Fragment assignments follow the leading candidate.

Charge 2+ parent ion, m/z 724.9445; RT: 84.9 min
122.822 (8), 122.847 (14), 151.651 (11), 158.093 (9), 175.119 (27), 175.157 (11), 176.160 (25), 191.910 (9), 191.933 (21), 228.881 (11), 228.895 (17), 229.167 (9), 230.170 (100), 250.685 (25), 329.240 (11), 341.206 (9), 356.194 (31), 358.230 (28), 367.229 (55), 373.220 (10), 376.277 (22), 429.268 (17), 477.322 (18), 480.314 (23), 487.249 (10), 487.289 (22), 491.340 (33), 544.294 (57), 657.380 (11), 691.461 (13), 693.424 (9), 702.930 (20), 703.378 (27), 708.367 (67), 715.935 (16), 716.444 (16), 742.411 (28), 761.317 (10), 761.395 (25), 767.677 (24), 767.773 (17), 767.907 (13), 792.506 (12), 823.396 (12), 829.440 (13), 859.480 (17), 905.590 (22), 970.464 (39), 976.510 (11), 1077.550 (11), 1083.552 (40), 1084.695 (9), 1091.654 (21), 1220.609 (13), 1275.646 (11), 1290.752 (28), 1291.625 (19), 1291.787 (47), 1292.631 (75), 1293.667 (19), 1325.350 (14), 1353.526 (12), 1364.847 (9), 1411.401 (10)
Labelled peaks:
376.277 y1
477.322 y2
691.461 y4
792.506 y5
905.590 y6
1091.654 y8
358.230 b1
429.268 b2
544.294 b3
657.380 b4
859.480 b6
715.935 p-H2O²⁺
230.170 cleaved tag
Top candidate: (tmt)-QADLTTLTK(tmt), probability 0.99
Modified residues: a TMT 6/10/11-plex tag on the N-terminus and a TMT 6/10/11-plex tag on K9; Calculated mass: 1447.8652 Da; Error: +6.4 ppm; Matched intensity: 25%; Backbone bonds with an ion: 8 of 8; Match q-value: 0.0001; Source protein: Chromosome partition protein Smc (smc, A0AAP7FYN8); Taxon: Lacticaseibacillus rhamnosus; Residues the ladder does not order: none
Likely co-fragmented peptide: (tmt)-HIFDSFTPTR, 2+, precursor 725.39. Ions: y1 175.119, y3 373.220, b2 480.314, y6 708.367, b4 742.411, y7 823.396, b5 829.440, y8 970.464, b6 976.510, y9 1083.552

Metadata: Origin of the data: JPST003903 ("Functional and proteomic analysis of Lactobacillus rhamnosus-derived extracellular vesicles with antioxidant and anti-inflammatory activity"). The sample was taken from Lacticaseibacillus rhamnosus. The sample: strain: BS-Pro-8 (KCTC 15876BP); material: bacterial vesicles (extracellular vesicles and cell-derived vesicles, pooled); method: TMT 6-plex, nano-LC C18, Orbitrap Exploris 480; tmt channels: extracellular vesicles and cell-derived vesicles. The protein sample was treated with trypsin for digestion. Ion dissociation was performed by HCD.